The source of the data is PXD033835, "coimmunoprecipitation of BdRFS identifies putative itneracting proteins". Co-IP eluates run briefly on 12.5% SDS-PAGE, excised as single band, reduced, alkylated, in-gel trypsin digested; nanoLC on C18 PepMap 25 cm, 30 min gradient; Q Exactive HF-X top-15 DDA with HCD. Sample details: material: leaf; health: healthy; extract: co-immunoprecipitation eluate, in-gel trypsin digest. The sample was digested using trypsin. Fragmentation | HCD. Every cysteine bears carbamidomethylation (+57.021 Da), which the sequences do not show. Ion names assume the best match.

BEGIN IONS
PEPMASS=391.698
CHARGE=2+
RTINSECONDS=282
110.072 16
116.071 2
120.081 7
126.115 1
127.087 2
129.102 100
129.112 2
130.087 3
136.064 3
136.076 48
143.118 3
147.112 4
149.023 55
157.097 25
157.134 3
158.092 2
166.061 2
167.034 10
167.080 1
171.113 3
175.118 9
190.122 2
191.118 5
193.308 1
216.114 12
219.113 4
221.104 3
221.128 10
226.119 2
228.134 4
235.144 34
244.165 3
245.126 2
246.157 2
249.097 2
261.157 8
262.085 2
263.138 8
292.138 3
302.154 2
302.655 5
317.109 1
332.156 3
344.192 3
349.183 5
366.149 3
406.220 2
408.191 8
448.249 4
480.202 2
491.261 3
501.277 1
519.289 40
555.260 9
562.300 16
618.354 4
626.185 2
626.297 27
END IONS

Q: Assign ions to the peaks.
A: 147.112 y_1 +K | 261.157 y_2 +N | 408.191 y_3 +M[+15.9949] | 555.260 y_4 +F | 626.297 y_5 +A | 157.097 b_2 +GV | 228.134 b_3 +A | 130.087 y_1-17 | 344.192 y_3-64 | 491.261 y_4-64 | 562.300 y_5-64 | 129.102 a_2 | 366.149 internal-AFM[+15.9949] | 120.081 immonium F

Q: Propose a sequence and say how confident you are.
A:
- GVAFM[+15.9949]NK [confident]

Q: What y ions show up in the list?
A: y1, y2, y3, y4 and y5.

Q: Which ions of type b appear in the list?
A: b2 and b3.

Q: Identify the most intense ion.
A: m/z 129.102: a_2, the first 2 residues (GV), charge 1+, minus CO.